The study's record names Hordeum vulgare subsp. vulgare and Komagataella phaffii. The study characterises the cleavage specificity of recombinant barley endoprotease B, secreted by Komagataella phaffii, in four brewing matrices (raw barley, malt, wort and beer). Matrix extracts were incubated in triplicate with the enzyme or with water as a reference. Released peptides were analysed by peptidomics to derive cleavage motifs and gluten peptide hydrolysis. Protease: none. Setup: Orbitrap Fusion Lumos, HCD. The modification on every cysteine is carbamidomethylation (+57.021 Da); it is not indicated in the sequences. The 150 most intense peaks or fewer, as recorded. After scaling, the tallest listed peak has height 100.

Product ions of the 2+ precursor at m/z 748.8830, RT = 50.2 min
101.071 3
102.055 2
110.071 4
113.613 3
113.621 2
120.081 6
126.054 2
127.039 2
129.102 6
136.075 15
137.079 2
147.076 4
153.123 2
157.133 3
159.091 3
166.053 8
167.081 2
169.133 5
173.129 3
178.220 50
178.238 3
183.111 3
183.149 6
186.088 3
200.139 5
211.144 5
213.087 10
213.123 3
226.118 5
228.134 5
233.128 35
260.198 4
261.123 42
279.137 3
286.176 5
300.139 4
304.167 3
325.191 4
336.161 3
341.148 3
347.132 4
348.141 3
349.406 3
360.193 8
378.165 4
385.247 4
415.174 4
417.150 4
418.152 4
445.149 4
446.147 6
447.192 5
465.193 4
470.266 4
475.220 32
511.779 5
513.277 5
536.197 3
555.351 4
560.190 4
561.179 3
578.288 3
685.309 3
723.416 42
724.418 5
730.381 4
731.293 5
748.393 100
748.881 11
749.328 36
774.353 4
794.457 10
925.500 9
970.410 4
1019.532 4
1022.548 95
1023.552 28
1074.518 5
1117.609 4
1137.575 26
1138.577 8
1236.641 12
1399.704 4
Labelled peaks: [(136.075, "Y immonium"), (137.079, "Y immonium isotope"), (183.149, "internal-PL-CO"), (211.144, "internal-PL"), (213.087, "internal-DP"), (233.128, "a2"), (261.123, "b2"), (300.139, "internal-PMA"), (360.193, "b3"), (378.165, "internal-YVD"), (475.220, "b4"), (511.779, "y10++"), (513.277, "y5"), (685.309, "b6-H2O"), (723.416, "y7"), (724.418, "y7 isotope"), (748.881, "prec++"), (774.353, "b7"), (794.457, "y8"), (925.500, "y9"), (1022.548, "y10"), (1023.552, "y10 isotope"), (1137.575, "y11"), (1138.577, "y11 isotope"), (1236.641, "y12"), (1399.704, "y13")]
Top candidate: PYVDPMAPLPRSGP
Posterior probability: 0.99
Other possibilities: none in contention
PTMs: none
Mass error: +1.4 ppm
Explained intensity: 52%
Bonds covered: 8 of 13
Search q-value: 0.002